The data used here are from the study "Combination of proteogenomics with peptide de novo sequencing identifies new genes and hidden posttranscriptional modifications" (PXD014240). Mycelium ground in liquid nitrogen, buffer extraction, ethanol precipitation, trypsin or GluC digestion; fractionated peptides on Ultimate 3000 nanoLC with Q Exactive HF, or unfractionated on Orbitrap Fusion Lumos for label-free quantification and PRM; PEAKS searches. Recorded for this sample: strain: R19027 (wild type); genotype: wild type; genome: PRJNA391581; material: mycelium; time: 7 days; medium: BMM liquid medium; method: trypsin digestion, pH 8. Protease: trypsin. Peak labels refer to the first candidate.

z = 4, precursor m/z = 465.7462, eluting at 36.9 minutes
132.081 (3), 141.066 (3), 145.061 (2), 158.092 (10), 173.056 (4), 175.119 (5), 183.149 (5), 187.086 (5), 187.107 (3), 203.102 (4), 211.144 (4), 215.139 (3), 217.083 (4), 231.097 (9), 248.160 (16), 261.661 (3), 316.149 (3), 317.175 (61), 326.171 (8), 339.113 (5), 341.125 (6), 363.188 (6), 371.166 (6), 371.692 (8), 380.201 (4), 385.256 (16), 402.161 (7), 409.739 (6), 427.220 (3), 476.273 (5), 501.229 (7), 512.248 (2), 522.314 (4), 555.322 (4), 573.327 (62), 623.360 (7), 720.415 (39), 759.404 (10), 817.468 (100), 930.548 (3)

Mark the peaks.
a2 (158.092), y1 (175.119), int. LP-28 (183.149), int. TE-28 (203.102), int. LP (211.144), int. TD (217.083), int. TE (231.097), y4^2 (261.661), int. TDV (316.149), y3 (385.256), b4 (402.161), b5 (501.229), y4 (522.314), y5 (623.360), y6 (720.415), y7 (817.468), y8 (930.548)

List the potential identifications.
NATDVAQTELPPTHPIR
Probability correct: 99%
Likely co-fragmented peptide: GDWPLDTK (2+, m/z 466.23): b2 (173.056), y2 (248.160), y3 (363.188), y4 (476.273), y5 (573.327), y6 (759.404)